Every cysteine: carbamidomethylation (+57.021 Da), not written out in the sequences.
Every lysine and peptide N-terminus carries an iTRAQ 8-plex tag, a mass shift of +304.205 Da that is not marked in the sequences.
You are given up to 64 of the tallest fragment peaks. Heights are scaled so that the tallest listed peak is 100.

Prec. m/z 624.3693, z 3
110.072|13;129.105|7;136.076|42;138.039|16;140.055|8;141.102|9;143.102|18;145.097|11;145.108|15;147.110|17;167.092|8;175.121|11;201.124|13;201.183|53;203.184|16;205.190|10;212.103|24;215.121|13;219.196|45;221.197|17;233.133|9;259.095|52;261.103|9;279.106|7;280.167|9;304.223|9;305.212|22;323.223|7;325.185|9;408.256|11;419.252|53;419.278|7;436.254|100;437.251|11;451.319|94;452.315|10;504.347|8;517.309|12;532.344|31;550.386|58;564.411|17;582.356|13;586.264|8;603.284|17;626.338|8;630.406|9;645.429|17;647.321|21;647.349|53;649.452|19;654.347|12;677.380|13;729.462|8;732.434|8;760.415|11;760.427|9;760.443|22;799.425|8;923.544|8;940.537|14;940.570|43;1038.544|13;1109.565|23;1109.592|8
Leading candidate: MPNIYN[Deamidated]ALVVK (high)
Modified residues: deamidation on N6
Calculated monoisotopic mass: 1870.0848 Da
Precursor mass error: +0.7 ppm
Matched intensity: 35%
Cleavages seen: 7 of 10
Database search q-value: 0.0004
Measured neutral mass: 1870.086 Da
Order taken from the database: P2-N3, Y5-A7
Matched peaks: b1 = 436.254, y1 = 451.319, y2 = 550.386, b3 = 647.349, imm. Y = 136.076, b7 = 1109.565, cleaved tag = 305.212, y3 = 649.452, a1 = 408.256, b4 = 760.427, int PNI = 325.185, a4 = 732.434

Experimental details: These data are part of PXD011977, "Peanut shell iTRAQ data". The material is from Arachis hypogaea. Recorded for this sample: run type: fraction series; material: shell; extract: high-pH reversed-phase peptide fraction; itraq channels: mixed treatment conditions. The proteins underwent trypsin digestion. Mass spectrometer: TripleTOF 5600.